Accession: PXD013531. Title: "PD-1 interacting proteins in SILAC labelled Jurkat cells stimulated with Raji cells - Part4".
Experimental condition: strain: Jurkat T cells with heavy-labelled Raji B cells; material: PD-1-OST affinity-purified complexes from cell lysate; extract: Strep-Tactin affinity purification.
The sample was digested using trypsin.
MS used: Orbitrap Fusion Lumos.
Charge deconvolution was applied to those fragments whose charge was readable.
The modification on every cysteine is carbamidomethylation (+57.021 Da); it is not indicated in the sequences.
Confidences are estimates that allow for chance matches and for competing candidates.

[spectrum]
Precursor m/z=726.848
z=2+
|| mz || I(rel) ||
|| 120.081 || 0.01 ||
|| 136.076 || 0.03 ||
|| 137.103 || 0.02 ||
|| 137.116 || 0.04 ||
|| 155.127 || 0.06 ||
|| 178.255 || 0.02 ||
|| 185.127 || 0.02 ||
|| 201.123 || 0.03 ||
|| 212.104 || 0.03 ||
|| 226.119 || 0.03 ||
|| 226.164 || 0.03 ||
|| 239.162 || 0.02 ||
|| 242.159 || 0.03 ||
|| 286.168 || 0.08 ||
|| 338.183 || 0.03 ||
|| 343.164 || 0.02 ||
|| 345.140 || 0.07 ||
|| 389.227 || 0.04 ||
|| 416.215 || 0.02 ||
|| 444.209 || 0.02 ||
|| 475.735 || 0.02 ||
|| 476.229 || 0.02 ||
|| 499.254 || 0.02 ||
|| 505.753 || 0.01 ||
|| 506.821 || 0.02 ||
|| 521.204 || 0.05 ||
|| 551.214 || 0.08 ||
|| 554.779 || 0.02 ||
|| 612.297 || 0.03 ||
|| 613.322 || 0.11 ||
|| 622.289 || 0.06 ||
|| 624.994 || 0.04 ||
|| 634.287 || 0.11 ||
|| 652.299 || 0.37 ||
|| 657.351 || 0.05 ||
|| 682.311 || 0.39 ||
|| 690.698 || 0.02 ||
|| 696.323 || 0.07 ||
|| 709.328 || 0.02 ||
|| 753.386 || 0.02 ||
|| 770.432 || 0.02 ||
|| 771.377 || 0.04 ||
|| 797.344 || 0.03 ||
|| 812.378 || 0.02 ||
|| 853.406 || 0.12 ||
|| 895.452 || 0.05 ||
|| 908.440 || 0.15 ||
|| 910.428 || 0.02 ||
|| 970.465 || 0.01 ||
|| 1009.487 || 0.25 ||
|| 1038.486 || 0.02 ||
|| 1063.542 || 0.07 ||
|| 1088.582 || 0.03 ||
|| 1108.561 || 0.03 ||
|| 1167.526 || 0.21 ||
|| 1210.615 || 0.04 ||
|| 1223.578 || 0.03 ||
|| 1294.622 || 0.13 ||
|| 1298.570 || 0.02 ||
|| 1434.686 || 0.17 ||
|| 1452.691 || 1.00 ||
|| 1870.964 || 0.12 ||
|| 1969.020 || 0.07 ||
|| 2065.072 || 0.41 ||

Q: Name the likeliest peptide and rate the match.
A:
* GTADVTHDLQEMK[+8.0142] [99%]

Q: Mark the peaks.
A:
p: 1452.691
b7: 682.311
y8: 1009.487
b11: 1167.526
y7: 908.440
y11: 1294.622
y2: 286.168
b4: 345.140
y1: 155.127
y1-H2O: 137.116
y6: 771.377
y10++: 612.297
y9: 1108.561
b3-H2O: 212.104
y10: 1223.578
b8: 797.344
int(VTH): 338.183
b12: 1298.570
a5: 416.215
b10: 1038.486
y9++: 554.779
b9: 910.428
b5: 444.209

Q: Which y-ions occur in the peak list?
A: y1, y2, y6, y7, y8, y9, y10 and y11.